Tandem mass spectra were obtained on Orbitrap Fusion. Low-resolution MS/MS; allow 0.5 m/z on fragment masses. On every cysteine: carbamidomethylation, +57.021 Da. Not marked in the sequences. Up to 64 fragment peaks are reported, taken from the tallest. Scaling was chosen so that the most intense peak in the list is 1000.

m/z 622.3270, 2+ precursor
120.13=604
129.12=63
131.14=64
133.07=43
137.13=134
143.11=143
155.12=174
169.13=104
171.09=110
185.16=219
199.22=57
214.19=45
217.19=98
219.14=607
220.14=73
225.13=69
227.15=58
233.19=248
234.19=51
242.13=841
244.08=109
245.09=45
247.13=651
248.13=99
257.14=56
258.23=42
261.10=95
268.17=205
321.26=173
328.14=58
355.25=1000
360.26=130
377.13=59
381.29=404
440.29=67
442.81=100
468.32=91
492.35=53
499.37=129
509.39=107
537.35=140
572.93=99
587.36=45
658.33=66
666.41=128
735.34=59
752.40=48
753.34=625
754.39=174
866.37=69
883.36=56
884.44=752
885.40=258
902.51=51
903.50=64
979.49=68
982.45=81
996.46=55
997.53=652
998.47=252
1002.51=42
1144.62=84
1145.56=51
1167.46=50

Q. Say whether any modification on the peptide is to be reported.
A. Yes, record a heavy SILAC label on K9 and a heavy SILAC label on R10.

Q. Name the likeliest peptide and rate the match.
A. VFLMSESEK[Label:13C(6)15N(2)]R[Label:13C(6)15N(4)] (0.99)

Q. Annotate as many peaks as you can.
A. {"120.13": "immonium F", "185.16": "y1", "219.14": "a2", "247.13": "b2", "321.26": "y2", "360.26": "b3", "377.13": "y6++", "442.81": "y7++", "499.37": "y8++", "537.35": "y4", "572.93": "y9++", "666.41": "y5", "735.34": "y6-H2O", "753.34": "y6", "754.39": "y6 iso1", "866.37": "y7-H2O", "884.44": "y7", "885.40": "y7 iso1", "979.49": "y8-H2O", "997.53": "y8", "998.47": "y8 iso1", "1144.62": "y9", "1145.56": "y9 iso1"}

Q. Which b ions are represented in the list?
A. b2 and b3.